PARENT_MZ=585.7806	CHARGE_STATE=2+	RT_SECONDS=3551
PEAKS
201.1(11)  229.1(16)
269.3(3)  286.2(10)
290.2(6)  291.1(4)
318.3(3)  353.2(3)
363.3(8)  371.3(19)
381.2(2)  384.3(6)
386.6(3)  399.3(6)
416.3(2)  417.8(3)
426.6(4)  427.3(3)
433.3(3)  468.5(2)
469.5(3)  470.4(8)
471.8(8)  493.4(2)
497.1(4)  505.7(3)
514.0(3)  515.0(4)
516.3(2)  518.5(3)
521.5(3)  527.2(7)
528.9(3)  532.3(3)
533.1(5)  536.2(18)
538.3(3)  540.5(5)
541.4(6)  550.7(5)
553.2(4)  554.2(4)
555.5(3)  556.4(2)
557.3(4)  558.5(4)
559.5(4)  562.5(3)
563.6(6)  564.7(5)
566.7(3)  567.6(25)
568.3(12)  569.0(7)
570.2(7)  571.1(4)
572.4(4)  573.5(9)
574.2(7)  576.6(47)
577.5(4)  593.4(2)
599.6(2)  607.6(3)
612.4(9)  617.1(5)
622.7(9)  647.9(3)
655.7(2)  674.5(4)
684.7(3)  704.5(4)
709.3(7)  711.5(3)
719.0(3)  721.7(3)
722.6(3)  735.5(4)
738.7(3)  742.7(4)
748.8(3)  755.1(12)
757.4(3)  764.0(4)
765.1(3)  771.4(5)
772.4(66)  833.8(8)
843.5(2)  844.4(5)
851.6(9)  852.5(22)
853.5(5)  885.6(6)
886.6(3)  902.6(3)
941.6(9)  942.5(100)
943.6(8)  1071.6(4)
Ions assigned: y3 at 269.3 | y4 at 384.3 | y6 at 612.4 | y7 at 772.4 | y9 at 942.5 | y10 at 1071.6 | y10^2 at 536.2 | b2 at 229.1 | b3 at 286.2 | b4 at 399.3 | b4-18 at 381.2 | b5-18 at 541.4 | b9-18 at 941.6 | a2 at 201.1 | a4 at 371.3 | parent-18^2 at 576.6 | y9 13C at 943.6
Interpretation: VEGIC[Carbamidomethyl]DIDGGK[Label:13C(6)15N(2)] [0.99]
Mods: carbamidomethylation on C5 and a heavy SILAC label on K11
Elemental formula: C41[13C]6H79N11[15N]2O19S
Explained intensity: 46%
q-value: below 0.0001
Source protein: Adenylate kinase (adk, P65201)
Observed mass: 1169.547 Da
Residues whose order the peaks leave open: D6-I7, G9-K11

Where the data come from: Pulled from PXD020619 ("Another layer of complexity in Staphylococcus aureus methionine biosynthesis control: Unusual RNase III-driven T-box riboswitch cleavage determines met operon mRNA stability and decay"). Sample species: Staphylococcus aureus subsp. aureus str. Newman. The sample was digested using trypsin. Frag. method: CID. Expect fragment mass errors of up to 0.5 m/z.